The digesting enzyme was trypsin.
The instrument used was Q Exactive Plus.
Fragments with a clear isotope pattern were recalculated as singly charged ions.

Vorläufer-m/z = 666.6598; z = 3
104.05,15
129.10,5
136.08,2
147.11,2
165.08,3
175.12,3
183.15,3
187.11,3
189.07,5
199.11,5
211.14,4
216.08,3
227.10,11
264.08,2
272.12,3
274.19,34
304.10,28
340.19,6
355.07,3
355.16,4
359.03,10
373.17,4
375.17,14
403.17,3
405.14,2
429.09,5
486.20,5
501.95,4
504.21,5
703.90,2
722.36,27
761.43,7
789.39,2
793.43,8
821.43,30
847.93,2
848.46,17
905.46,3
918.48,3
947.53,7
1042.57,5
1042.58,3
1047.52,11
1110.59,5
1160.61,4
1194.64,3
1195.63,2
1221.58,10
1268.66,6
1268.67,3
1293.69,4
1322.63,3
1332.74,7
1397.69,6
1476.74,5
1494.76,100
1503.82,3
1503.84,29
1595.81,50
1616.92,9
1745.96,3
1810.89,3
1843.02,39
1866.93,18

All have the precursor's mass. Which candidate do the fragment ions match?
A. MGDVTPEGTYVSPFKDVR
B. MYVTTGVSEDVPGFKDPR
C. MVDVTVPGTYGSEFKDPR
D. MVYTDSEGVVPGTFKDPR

Option A, MGDVTPEGTYVSPFKDVR.

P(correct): 99%
What each peak is:
* 104.05 = Imm-M
* 136.08 = Imm-Y
* 175.12 = y1
* 187.11 = VS internal
* 189.07 = b2
* 199.11 = TP internal
* 227.10 = PE internal
* 272.12 = GDV internal
* 274.19 = y2
* 304.10 = b3
* 373.17 = GDVT internal
* 375.17 = a4
* 403.17 = b4
* 486.20 = b5-H2O
* 504.21 = b5
* 761.43 = y6
* 847.93 = y15++
* 848.46 = y7
* 905.46 = y16++
* 947.53 = y8
* 1110.59 = y9
* 1268.66 = y11
* 1476.74 = y13-H2O
* 1494.76 = y13
* 1595.81 = y14
* 1866.93 = y17